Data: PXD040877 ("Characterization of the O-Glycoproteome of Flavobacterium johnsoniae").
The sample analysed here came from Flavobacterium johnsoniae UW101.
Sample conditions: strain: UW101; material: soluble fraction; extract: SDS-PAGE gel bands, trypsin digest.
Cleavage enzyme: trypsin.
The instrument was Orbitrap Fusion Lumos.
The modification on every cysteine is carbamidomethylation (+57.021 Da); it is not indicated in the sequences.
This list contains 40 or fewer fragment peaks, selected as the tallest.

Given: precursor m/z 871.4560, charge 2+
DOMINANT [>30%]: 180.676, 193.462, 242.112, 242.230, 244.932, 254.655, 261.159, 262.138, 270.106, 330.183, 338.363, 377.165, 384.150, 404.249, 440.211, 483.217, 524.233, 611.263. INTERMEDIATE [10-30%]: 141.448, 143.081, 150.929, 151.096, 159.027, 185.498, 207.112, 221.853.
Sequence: (+26)-NENVVALCADLIGSLK [0.40]
Neutral mass: 1740.897 Da
What each peak is:
404.249 → y4
270.106 → b2
384.150 → b3
483.217 → b4
242.112 → a2